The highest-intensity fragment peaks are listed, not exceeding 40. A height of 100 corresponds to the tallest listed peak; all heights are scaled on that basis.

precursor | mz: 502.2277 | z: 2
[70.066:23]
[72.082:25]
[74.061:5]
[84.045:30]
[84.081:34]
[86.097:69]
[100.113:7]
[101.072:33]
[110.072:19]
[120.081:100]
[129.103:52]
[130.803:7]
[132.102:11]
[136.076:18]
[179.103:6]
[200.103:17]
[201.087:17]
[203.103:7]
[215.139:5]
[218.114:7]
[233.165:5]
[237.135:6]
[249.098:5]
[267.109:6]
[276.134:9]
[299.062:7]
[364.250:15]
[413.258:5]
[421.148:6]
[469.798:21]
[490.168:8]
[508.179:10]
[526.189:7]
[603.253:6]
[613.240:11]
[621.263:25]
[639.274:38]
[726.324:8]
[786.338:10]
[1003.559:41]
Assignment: EHDGSLFQA
Probability: 0.99
Mods: none
Chemical formula: C43H62N12O16
Bond coverage: 4 of 8
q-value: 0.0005
Protein match: Hypoxia-inducible factor 1-alpha (HIF1A, Q16665)
Order not shown by the fragments: E1-H2, D3-S5, Q8-A9
Explained peaks: 218.114 is y_2, 267.109 is b_2, 526.189 is b_5, 639.274 is b_6, 786.338 is b_7, 200.103 is y_2-H2O, 201.087 is y_2-NH3, 249.098 is b_2-H2O, 421.148 is b_4-H2O, 508.179 is b_5-H2O, 621.263 is b_6-H2O, 276.134 is internal FQ, 84.045 is immonium E-H2O, 86.097 is immonium L/I, 101.072 is immonium Q, 110.072 is immonium H, 120.081 is immonium F

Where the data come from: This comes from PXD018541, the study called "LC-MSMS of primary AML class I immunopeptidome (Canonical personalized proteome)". The sample material stems from Homo sapiens. The study sought tumor-specific antigens for an anti-leukemia vaccine by deep profiling of MHC class I-presented peptides from primary acute myeloid leukemia samples of 19 patients. Immunopeptidomes were searched against personalized canonical proteomes derived from each patient's RNA sequencing. One patient sample was expanded as a xenograft tumor in immunodeficient mice. These peptides were analyzed without prior protease digestion. Acquisition was done on Q Exactive HF.